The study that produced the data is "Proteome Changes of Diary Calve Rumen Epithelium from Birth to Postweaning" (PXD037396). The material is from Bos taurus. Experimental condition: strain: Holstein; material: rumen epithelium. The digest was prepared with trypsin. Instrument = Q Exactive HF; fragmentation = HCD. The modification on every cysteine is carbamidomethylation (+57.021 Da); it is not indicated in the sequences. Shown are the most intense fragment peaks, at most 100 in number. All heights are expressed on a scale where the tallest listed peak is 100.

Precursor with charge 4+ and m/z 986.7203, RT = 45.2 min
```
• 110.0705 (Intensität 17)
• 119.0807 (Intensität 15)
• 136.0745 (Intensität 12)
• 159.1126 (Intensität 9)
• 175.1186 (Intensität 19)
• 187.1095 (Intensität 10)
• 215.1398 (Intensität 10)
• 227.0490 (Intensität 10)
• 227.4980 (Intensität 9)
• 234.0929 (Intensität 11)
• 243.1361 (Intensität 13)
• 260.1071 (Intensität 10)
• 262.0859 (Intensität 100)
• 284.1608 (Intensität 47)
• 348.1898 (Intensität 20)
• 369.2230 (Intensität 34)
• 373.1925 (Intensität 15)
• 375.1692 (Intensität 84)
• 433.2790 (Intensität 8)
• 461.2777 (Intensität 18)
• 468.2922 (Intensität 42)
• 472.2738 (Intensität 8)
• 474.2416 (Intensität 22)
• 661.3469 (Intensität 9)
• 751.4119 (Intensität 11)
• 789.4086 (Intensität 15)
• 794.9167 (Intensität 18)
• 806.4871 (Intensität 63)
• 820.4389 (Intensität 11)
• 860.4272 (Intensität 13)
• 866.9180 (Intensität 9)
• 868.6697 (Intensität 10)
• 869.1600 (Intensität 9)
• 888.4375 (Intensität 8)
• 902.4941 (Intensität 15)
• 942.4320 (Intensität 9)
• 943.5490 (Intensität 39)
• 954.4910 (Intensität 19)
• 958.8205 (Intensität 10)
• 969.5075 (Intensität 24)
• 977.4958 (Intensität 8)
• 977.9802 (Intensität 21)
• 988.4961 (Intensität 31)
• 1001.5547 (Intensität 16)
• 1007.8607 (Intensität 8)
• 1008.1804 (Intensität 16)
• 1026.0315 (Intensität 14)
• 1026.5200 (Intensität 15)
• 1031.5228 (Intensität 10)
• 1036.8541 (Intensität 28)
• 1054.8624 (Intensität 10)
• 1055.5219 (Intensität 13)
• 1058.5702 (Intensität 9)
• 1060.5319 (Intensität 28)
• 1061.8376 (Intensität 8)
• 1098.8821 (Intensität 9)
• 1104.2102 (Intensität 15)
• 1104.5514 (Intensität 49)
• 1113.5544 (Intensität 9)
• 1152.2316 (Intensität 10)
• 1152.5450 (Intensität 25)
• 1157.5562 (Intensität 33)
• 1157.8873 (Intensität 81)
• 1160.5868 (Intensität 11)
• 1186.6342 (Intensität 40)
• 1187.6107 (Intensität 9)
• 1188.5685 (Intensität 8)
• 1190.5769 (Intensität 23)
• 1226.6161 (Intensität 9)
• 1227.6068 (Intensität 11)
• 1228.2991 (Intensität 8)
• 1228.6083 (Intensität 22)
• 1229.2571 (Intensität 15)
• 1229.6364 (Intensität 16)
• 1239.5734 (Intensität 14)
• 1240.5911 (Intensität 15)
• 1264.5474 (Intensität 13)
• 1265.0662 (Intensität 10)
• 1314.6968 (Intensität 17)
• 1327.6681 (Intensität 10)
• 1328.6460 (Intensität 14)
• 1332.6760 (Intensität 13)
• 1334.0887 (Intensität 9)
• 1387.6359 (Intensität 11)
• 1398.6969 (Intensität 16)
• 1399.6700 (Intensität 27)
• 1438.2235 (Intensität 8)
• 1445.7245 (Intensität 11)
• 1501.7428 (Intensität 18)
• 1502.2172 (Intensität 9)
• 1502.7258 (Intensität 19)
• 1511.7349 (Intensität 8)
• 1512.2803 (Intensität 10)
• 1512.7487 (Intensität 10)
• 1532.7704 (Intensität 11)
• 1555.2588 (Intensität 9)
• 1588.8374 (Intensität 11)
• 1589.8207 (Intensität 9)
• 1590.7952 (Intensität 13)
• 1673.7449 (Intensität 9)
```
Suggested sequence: TCLVCMASFCQEHLRPHLDSPAFQDHPLQPPVR
Confidence in the match: 99%
Chemical formula: C171H263N51O49S4; Theoretical neutral mass: 3942.8539 Da; Precursor mass error: -0.4 ppm; Residues the ladder does not order: T1-C2, S8-F9, C10-R15, H17-D19, P21-F23, P27-Q29, P30-V32
Fragment assignments:
  175.1186 y1+
  468.2922 y4+
  806.4871 y7+
  943.5490 y8+
  472.2738 y8++
  1058.5702 y9+
  1186.6342 y10+
  751.4119 y13++
  1588.8374 y14+
  794.9167 y14++
  977.4958 y17++
  1026.0315 y18++
  958.8205 y24+++
  1036.8541 y26+++
  1060.5319 y27+++
  1104.2102 y28+++
  1157.5562 y29+++
  1190.5769 y30+++
  262.0859 b2+
  375.1692 b3+
  474.2416 b4+
  1502.2172 y25-H2O++
  1502.7258 y25-NH3++
  234.0929 a2+
  373.1925 int. CLV
  110.0705 imm(H)
  1104.5514 y28+++ isotope
  1157.8873 y29+++ isotope